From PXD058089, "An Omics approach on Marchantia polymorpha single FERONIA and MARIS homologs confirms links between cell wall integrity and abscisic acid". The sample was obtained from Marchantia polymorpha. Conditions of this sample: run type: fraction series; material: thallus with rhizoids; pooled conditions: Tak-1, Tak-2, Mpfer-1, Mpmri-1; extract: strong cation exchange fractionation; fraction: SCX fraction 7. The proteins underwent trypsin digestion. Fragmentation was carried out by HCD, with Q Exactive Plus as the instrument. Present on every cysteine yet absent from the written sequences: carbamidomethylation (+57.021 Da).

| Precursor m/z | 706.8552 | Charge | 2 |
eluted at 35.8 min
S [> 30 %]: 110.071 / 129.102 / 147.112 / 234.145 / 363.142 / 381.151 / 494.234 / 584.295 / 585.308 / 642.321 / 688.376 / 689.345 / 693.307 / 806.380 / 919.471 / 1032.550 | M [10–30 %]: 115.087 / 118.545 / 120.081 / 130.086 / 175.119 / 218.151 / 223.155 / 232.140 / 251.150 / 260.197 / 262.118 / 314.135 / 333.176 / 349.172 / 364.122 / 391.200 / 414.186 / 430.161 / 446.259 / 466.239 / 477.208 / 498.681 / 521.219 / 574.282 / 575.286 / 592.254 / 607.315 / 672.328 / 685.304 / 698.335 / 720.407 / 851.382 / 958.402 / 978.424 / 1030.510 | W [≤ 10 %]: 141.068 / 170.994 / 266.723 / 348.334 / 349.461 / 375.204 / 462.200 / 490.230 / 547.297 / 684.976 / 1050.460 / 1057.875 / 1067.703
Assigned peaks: 147.112 y1 | 234.145 y2 | 349.172 y3 | 521.219 y5 | 592.254 y6 | 693.307 y7 | 806.380 y8 | 919.471 y9 | 1032.550 y10 | 585.308 y11++ | 381.151 b3 | 494.234 b4 | 607.315 b5 | 720.407 b6 | 129.102 y1-H2O | 130.086 y1-NH3 | 363.142 b3-H2O | 364.122 b3-NH3 | 477.208 b4-NH3 | 466.239 a4 | 698.335 precursor-NH3++ | 223.155 internal-HI-CO | 251.150 internal-HI | 110.071 H immonium
Call: NEHIIITAGDDSK, probability 0.99
Modifications: none
Formula: C59H97N17O23
Matched intensity: 56%
Bond coverage: 10 of 12
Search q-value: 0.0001
Order taken from the database: N1-E2, G9-D10